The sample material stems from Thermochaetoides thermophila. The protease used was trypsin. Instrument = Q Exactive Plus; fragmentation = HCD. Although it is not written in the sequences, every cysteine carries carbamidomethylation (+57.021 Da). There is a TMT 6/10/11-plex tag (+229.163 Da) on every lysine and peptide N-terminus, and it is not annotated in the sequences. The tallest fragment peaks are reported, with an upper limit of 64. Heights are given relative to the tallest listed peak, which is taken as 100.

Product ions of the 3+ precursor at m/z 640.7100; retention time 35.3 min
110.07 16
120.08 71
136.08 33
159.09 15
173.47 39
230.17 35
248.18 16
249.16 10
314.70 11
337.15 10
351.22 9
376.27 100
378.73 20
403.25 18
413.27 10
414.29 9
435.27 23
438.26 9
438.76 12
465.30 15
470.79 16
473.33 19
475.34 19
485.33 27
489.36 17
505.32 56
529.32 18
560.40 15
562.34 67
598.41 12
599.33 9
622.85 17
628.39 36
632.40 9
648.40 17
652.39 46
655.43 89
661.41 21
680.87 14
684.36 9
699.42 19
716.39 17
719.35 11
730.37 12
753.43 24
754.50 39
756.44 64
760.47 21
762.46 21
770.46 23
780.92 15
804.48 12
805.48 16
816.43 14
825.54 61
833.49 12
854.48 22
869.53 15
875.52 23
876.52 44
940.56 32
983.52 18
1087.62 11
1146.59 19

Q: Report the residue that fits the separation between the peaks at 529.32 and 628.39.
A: That is a gap of 99.07, so it matches valine (V) (residue mass 99.07).

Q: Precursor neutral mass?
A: 1919.108 Da [(m/z − 1.00728) × 3].

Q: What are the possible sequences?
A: ADLVQLAFATVGEK
Match confidence: 0.98

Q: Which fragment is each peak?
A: {"120.08": "immonium F", "230.17": "whole tag", "376.27": "y1", "505.32": "y2", "529.32": "b3", "562.34": "y3", "628.39": "b4", "661.41": "y4", "756.44": "b5", "762.46": "y5", "833.49": "y6", "869.53": "b6", "940.56": "b7"}

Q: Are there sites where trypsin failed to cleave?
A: No, none.

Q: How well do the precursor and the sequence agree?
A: The theoretical m/z is 640.7117, which gives an error of -2.7 ppm.

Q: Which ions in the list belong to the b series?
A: b3, b4, b5, b6 and b7.

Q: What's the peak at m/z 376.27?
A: At m/z 376.27: y1, corresponding to the last residue (K), charge 1+.